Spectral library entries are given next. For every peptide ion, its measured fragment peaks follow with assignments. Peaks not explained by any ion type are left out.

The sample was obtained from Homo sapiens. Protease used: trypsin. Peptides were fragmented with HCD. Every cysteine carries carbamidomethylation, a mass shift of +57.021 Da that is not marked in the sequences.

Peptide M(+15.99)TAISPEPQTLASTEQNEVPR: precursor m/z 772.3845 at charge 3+
mz 175.1204 intens 106 (y1)
mz 226.1201 intens 183 (internal PQ)
mz 227.1042 intens 72 (internal PE)
mz 249.0921 intens 434 (b2)
mz 272.1739 intens 1000 (y2)
mz 309.1580 intens 264 (internal PQT-H2O)
mz 320.1298 intens 246 (b3)
mz 327.1693 intens 153 (internal PQT)
mz 371.2429 intens 274 (y3)
mz 405.2200 intens 105 (a4)
mz 433.2166 intens 242 (b4)
mz 500.2871 intens 105 (y4)
mz 502.2363 intens 108 (b5-H2O)
mz 520.2468 intens 177 (b5)
mz 614.3311 intens 230 (y5)
mz 728.3359 intens 157 (b7-H2O)
mz 742.3906 intens 292 (y6)
mz 746.3455 intens 301 (b7)
mz 776.3994 intens 103 (y14-H2O^2+)
mz 785.4019 intens 114 (y14^2+)
mz 871.4341 intens 336 (y7)
mz 971.4591 intens 79 (b9)
mz 972.4802 intens 338 (y8)
mz 1054.4999 intens 125 (b10-H2O)
mz 1059.5157 intens 723 (y9)
mz 1113.5321 intens 72 (y10-NH3)
mz 1130.5527 intens 621 (y10)
mz 1243.6411 intens 144 (y11)
mz 1344.6874 intens 115 (y12)
ID confidence: confident, 99%

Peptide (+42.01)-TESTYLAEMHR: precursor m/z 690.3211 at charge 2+
mz 110.0720 intens 42 (Imm-H)
mz 136.0762 intens 62 (Imm-Y)
mz 175.1202 intens 303 (y1)
mz 255.0986 intens 376 (b2-H2O)
mz 312.1784 intens 234 (y2)
mz 342.1319 intens 285 (b3-H2O)
mz 443.1735 intens 529 (b4-H2O)
mz 572.2639 intens 357 (y4)
mz 606.2453 intens 577 (b5-H2O)
mz 624.2518 intens 113 (b5)
mz 643.3018 intens 1000 (y5)
mz 737.3430 intens 115 (b6)
mz 756.3868 intens 609 (y6)
mz 919.4542 intens 542 (y7)
mz 1020.5140 intens 100 (y8)
mz 1107.5405 intens 225 (y9)
ID confidence: confident, 99%